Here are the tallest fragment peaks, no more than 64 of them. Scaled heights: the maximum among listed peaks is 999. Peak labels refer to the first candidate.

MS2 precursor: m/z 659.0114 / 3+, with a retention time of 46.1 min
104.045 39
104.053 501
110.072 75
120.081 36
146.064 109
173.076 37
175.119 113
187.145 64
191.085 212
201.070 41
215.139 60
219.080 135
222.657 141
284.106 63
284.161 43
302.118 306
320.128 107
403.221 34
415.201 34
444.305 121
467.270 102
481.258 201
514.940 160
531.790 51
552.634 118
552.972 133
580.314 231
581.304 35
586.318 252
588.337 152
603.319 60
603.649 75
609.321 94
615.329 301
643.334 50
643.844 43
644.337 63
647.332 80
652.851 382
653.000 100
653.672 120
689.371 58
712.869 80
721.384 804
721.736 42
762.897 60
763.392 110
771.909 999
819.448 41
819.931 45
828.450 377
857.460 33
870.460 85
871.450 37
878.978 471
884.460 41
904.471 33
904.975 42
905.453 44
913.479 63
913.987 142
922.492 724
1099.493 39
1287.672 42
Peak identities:
- y1 +R, 175.119
- y3 +RL, 444.305
- y3^2+, 222.657
- y7^2+, 467.270
- y8^2+ +E, 531.790
- y9^2+ +I, 588.337
- y10^2+ +E, 652.851
- y11^2+ +H, 721.384
- y12^2+ +T, 771.909
- y13^2+ +L, 828.450
- y13^3+, 552.634
- y14^2+ +T, 878.978
- y14^3+, 586.318
- y15^2+ +S, 922.492
- y15^3+, 615.329
- b2 +MS, 219.080
- b3 +T, 320.128
- y5-NH3, 689.371
- y10-NH3, 1287.672
- y10-H2O^2+, 643.844
- y10-NH3^2+, 644.337
- y11-NH3^2+, 712.869
- y12-H2O^2+, 762.897
- y12-NH3^2+, 763.392
- y13-H2O^2+, 819.448
- y13-NH3^2+, 819.931
- y14-NH3^2+, 870.460
- y15-H2O^2+, 913.479
- y15-NH3^2+, 913.987
- b2-H2O, 201.070
- b3-H2O, 302.118
- b4-H2O, 415.201
- a2, 191.085
- prec-H2O^3+, 653.000
- internal TL-CO, 187.145
- internal TL, 215.139
- internal STLT, 403.221
- imm M, 104.053
- imm H, 110.072
- imm F, 120.081
- y13^3+ isotope, 552.972
Call: MSTLTHEIENLFDRLR
Confidence: very strong, 99%
Not ruled out: none found
Chemical formula: C85H139N25O27S; Precursor mass error: +6.6 ppm; Matched intensity: 82%; Cleavages seen: 11 of 15; Measured neutral mass: 1974.012 Da

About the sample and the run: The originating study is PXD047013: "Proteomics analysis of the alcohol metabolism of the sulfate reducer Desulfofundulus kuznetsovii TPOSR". The sample derives from Desulfofundulus sp. TPOSR. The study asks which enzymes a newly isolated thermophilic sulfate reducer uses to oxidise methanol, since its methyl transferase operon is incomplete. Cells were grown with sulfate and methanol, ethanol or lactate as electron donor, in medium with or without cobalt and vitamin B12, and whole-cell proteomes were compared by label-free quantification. Sample conditions: strain: TPOSR (DSM 110707); genome: GCF_011393055.1; material: cells; treatment: lactate (20 mM) as electron donor; time: mid-exponential phase. For digestion, trypsin was used. Fragment spectra were generated by HCD and measured on Orbitrap Exploris 480.